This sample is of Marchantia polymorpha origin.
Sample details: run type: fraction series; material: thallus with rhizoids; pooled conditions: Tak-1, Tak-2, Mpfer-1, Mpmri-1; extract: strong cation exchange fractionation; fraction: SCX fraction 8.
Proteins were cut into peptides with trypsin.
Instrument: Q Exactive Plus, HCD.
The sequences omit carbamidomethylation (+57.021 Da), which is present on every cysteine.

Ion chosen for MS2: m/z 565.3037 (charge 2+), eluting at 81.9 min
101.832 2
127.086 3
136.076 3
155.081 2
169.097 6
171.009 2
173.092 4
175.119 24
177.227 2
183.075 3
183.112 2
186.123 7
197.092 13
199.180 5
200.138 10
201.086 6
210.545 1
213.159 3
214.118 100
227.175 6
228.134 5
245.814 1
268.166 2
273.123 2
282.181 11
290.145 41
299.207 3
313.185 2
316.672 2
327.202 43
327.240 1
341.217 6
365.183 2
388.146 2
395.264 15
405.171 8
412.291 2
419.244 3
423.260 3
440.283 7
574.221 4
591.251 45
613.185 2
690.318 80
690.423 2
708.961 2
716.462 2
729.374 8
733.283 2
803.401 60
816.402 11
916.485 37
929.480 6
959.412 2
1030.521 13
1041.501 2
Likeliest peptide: VNLLVWDDR
Confidence: fair, 65%
Lower-ranked matches: VNILVWDDR (speculative, 30%)
Leucine and isoleucine cannot be told apart here.
Neutral mass: 1128.593 Da
Fragment ions, assuming the first:
101.832 2 ?
127.086 3 ?
136.076 3 ?
155.081 2 ?
169.097 6 ?
171.009 2 ?
173.092 4 ?
175.119 24 y1
177.227 2 ?
183.075 3 ?
183.112 2 ?
186.123 7 a2
197.092 13 b2-NH3
199.180 5 int LL-CO
200.138 10 int NL-CO
201.086 6 ?
210.545 1 ?
213.159 3 int LV
214.118 100 b2
227.175 6 int LL
228.134 5 int NL
245.814 1 ?
268.166 2 ?
273.123 2 ?
282.181 11 ?
290.145 41 y2
299.207 3 a3
313.185 2 ?
316.672 2 ?
327.202 43 b3
327.240 1 ?
341.217 6 int NLL
365.183 2 ?
388.146 2 y3-NH3
395.264 15 ?
405.171 8 y3
412.291 2 a4
419.244 3 ?
423.260 3 b4-NH3
440.283 7 b4
574.221 4 y4-NH3
591.251 45 y4
613.185 2 ?
690.318 80 y5
690.423 2 ?
708.961 2 ?
716.462 2 ?
729.374 8 ?
733.283 2 ?
803.401 60 y6
816.402 11 ?
916.485 37 y7
929.480 6 ?
959.412 2 ?
1030.521 13 y8
1041.501 2 ?